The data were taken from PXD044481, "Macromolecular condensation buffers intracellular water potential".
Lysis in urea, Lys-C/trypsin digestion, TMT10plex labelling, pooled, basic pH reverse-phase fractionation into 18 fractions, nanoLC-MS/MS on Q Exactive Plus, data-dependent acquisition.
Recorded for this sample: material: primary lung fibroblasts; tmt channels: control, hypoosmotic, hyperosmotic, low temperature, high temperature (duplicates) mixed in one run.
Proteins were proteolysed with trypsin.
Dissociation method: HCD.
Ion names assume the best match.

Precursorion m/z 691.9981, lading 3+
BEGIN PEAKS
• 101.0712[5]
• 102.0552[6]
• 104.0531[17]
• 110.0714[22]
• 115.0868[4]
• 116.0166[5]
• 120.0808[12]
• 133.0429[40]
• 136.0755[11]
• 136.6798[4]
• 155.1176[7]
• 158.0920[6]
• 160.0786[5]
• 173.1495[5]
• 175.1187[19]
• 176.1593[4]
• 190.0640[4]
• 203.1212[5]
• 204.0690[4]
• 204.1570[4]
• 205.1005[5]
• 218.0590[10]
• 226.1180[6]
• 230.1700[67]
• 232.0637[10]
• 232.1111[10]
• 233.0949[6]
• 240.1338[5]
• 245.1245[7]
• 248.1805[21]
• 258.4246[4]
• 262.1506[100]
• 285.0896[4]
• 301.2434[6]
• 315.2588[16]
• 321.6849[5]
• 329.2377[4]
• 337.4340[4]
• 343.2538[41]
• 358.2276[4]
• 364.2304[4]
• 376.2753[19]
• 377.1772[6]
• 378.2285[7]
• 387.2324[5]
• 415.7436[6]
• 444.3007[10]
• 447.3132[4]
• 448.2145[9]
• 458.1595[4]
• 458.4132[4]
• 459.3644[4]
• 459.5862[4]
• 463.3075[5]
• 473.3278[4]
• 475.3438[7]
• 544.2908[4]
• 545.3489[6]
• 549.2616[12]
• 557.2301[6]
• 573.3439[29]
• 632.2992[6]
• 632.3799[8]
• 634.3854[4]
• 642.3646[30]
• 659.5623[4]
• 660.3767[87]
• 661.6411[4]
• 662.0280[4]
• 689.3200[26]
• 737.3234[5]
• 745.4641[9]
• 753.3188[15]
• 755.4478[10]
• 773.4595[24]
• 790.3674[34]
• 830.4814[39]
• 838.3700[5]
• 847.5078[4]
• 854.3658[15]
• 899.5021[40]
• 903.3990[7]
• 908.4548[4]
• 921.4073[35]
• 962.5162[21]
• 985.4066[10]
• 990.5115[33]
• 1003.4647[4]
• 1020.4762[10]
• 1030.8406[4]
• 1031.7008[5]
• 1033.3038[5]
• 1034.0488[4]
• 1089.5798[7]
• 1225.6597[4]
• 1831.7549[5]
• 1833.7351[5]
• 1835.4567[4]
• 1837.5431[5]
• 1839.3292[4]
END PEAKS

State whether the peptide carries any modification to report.
Affirmative: a TMT 6/10/11-plex tag on the N-terminus, carbamidomethylation on C7 and oxidation on M12.

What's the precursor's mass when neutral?
The neutral mass is 2072.972 Da, from (m/z − 1.00728) × 3.

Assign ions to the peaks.
262.1506	y2
660.3767	b4
230.1700	tag ion
343.2538	b1
133.0429	imm. C(cam)
830.4814	b6
921.4073	y9-CH4SO
790.3674	y8-CH4SO
990.5115	b7
642.3646	b4-H2O
573.3439	b3
689.3200	y7-CH4SO
773.4595	b5
962.5162	a7
175.1187	y1
104.0531	imm. M
315.2588	a1
854.3658	y8
753.3188	y7
549.2616	y5
1020.4762	y10-CH4SO
218.0590	internal GC(+57.02)
444.3007	b2
985.4066	y9
755.4478	b5-H2O
448.2145	y4
745.4641	a5
632.3799	a4
245.1245	y2-NH3
1089.5798	b8
158.0920	y1-NH3
102.0552	imm. E
377.1772	y3
632.2992	y6-CH4SO
233.0949	internal MT
545.3489	a3
205.1005	internal MT-CO
190.0640	internal GC(+57.02)-CO

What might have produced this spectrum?
(+229.16)-ITESIGC(+57.02)VMTGM(+15.99)TADSR - 85%; else (+229.16)-ITESIGC(+57.02)VM(+15.99)TGMTADSR - 10%
The site of the modification is ambiguous.

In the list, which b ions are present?
b1, b2, b3, b4, b5, b6, b7 and b8.